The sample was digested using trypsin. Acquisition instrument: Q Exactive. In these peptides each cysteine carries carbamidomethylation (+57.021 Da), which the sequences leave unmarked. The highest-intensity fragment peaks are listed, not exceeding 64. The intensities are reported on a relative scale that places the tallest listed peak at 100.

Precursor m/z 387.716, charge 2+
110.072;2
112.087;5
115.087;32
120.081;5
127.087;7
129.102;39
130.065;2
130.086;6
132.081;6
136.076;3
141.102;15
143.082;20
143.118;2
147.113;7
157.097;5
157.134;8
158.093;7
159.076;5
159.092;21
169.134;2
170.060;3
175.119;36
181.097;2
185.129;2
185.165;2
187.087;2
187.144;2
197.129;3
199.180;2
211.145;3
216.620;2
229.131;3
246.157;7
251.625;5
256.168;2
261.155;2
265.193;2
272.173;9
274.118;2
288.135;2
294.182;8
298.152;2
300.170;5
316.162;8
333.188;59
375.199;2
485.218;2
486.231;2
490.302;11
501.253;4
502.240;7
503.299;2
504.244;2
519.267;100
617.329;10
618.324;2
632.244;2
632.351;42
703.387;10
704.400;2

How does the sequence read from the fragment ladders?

Precursor m/z 387.716, charge 2+, neutral mass 773.417 Da.

With water plus a proton (19.018) as the starting point, the y ladder from the C-terminus reads:
y1 175.119: +156.101 = R
y2 246.157: +71.038 = A
y3 333.188: +87.031 = S
y4 519.267: +186.079 = W
y5 632.351: +113.084 = L/I
y6 703.387: +71.036 = A
From the last y ion to the intact peptide (MH+): 71.04 = A

Starting from a proton (1.007), the b series reads from the N-terminus:
b2 143.082: +142.075 = possibly A + A
b3 256.168: +113.086 = L/I

The sequence assigned to this spectrum is AALWSAR, and its computed mass is 773.418 Da. The masses do not tell L from I, so that choice is not read from the ladders.

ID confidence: 0.99
Fragment assignments: y4 = 519.27, y3 = 333.19, y5 = 632.35, y1 = 175.12, a2 = 115.09, Imm-W = 159.09, b2 = 143.08, y6 = 703.39, y3-NH3 = 316.16, AL-CO internal = 157.13, y4-NH3 = 502.24, y2 = 246.16, y1-NH3 = 158.09, y4-NH3++ = 251.63, LW internal = 300.17, SA internal = 159.08, Imm-R-NH3 = 112.09, y4-H2O = 501.25, y2-NH3 = 229.13, b3 = 256.17, AL internal = 185.13, WS internal = 274.12